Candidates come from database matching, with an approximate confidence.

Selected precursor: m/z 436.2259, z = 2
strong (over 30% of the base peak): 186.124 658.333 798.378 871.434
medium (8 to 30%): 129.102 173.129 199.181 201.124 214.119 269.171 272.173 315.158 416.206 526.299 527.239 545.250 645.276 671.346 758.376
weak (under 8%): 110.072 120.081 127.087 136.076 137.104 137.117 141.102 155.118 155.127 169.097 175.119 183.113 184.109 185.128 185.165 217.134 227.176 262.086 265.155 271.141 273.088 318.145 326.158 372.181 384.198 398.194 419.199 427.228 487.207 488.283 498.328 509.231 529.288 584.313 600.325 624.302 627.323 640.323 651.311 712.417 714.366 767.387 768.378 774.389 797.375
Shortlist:
#1 NVIETC[Carbamidomethyl]K[Label:13C(6)15N(2)] (confidence 99%)
Modified residues: carbamidomethylation on C6 and a heavy SILAC label on K7 | Monoisotopic mass: 870.4361 Da | Explained intensity: 34% | Bond coverage: 5 of 6 | From protein: Sterol-4-alpha-carboxylate 3-dehydrogenase, decarboxylating (NSDHL, Q15738) | Residues: 127-133 | Order not shown by the fragments: N1-V2
Fragment assignments: 155.127 y1, 315.158 y2, 416.206 y3, 545.250 y4, 658.333 y5, 214.119 b2, 137.117 y1-H2O, 398.194 y3-H2O, 527.239 y4-H2O, 640.323 y5-H2O, 186.124 a2

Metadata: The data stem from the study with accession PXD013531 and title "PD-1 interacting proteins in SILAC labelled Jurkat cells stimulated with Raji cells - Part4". The material is from Homo sapiens. Conditions of this sample: strain: Jurkat T cells with heavy-labelled Raji B cells; material: PD-1-OST affinity-purified complexes from cell lysate; extract: Strep-Tactin affinity purification. Proteolysis was carried out with trypsin. Spectrometer: Orbitrap Fusion Lumos. Fragment m/z values are singly charged equivalents where a charge could be assigned, and as recorded otherwise.